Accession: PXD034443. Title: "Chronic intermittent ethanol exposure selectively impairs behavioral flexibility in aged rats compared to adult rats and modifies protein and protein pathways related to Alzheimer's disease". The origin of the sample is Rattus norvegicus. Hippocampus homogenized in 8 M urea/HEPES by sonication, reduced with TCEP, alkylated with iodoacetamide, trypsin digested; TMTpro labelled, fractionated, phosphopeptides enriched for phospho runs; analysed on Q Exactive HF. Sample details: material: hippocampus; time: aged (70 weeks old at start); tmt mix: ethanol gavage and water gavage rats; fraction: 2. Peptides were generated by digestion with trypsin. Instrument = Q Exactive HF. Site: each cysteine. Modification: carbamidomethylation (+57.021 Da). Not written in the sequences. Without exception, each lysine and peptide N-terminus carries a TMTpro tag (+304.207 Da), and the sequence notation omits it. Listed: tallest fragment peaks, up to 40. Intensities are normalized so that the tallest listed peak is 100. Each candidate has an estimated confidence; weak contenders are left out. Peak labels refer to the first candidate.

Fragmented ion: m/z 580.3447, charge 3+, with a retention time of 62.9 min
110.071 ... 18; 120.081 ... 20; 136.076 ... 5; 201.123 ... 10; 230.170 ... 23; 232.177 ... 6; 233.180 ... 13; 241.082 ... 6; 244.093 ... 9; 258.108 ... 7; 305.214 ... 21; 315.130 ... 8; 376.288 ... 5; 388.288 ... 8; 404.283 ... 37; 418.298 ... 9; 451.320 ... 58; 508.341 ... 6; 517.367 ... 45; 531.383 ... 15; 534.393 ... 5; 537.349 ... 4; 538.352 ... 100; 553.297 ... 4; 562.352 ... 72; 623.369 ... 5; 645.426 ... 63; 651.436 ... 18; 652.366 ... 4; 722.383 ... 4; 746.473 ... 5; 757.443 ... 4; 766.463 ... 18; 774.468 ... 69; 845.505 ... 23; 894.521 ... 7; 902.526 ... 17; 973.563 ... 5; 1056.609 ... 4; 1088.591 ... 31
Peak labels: int(IS) = 201.123; int(GAD) = 244.093; int(QE) = 258.108; intact tag = 305.214; int(AGAD) = 315.130; a1 = 376.288; b1 = 404.283; y1 = 451.320; b2 = 517.367; y2 = 538.352; b3 = 645.426; y3 = 651.436; a4 = 746.473; b4-NH3 = 757.443; y4 = 766.463; b4 = 774.468; b5 = 845.505; y6 = 894.521; b6 = 902.526; b7 = 973.563; b8 = 1088.591
Sequence: VLQEAGADISK
Chance of being right: 99%
Modifications: only the fixed ones
Molecular formula: C64[13C]14H133N15[15N]4O24
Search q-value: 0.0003
Taxon: Rattus norvegicus
Observed mass: 1738.012 Da
Residues the ladder does not order: none